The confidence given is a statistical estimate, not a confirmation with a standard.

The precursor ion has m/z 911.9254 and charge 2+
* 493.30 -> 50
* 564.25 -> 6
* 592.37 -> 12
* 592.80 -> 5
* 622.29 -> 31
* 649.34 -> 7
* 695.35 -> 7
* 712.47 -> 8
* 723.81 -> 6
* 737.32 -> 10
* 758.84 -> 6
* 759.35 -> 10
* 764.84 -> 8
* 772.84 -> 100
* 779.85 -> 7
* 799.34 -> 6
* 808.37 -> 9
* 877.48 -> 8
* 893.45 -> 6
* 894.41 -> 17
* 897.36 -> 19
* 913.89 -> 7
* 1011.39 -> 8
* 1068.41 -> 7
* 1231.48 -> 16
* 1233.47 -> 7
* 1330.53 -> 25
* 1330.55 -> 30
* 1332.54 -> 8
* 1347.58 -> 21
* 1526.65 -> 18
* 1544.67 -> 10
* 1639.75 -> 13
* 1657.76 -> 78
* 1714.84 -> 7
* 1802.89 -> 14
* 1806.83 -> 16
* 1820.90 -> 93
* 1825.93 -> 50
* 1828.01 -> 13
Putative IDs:
* HEQNIDC[Carbamidomethyl]GGGYVK[hydroxyisobutyryl]LF, probable, 90%
Calculated mass: 1821.8356 Da | Precursor mass error: +0.4 ppm | Intensity explained: 52% | Bonds covered: 9 of 14 | Neutral mass: 1821.836 Da
Peak labels: 493.30 is y3 | 592.37 is y4 | 622.29 is b5 | 737.32 is b6 | 772.84 is b13++ | 897.36 is b7 | 1011.39 is b9 | 1068.41 is b10 | 1231.48 is b11 | 1330.55 is b12 | 1526.65 is b13-H2O | 1544.67 is b13 | 1639.75 is b14-H2O | 1657.76 is b14

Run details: Sample organism: Mus musculus. Sample details: material: kidney. The sample was digested using trypsin. The spectra were recorded on timsTOF Pro. Multiply charged fragments may be listed at their singly charged m/z, since the data were charge-deconvoluted.